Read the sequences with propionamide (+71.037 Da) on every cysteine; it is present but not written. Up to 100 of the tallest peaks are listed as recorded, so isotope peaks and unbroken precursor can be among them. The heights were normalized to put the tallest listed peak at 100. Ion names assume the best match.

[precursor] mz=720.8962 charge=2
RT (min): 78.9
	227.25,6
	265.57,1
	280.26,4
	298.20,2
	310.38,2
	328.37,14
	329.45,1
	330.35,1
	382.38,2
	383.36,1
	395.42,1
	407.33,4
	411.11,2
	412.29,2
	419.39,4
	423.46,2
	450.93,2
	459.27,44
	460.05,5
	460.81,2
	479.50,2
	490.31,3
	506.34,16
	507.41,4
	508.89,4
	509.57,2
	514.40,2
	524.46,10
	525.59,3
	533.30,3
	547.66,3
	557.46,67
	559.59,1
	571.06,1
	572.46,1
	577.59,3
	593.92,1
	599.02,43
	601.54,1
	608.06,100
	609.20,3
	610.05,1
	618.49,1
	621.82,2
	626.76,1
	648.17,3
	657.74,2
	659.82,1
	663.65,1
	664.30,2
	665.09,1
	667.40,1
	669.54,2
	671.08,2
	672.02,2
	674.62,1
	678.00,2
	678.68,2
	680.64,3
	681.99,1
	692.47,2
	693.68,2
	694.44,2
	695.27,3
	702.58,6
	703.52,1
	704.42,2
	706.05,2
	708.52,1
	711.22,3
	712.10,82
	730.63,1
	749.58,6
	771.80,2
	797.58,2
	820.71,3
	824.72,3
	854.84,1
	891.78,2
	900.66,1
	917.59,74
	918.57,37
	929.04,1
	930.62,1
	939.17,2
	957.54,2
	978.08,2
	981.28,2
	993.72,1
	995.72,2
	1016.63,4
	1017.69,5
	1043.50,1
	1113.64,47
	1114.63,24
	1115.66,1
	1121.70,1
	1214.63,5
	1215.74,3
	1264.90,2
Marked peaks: 419.39: y3, 533.30: y4, 749.58: y6, 917.59: y8, 459.27: y8++, 1016.63: y9, 508.89: y9++, 1113.64: y10, 557.46: y10++, 1214.63: y11, 608.06: y11++, 227.25: b2, 328.37: b3, 524.46: b5, 692.47: b7, 599.02: y11-H2O++, 310.38: b3-H2O, 407.33: b4-H2O, 506.34: b5-H2O, 712.10: prec-H2O++, 525.59: b5 isotope, 918.57: y8 isotope, 1114.63: y10 isotope, 1215.74: y11 isotope
Potential peptides:
* LLTPVPASENPFR [confident]
Formula: C66H105N17O19
Error: +0.4 ppm
Backbone bonds with an ion: 7 of 12
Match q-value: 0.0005
Measured neutral mass: 1439.778 Da
Residues whose order the peaks leave open: P6-A7, S8-E9, P11-R13

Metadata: The sample was prepared from Homo sapiens. Conditions of this sample: material: neurons. The digest was prepared with trypsin. Spectra were acquired by CID fragmentation; the instrument was LTQ Orbitrap Velos. MS2 resolution: low (0.5 m/z tolerance).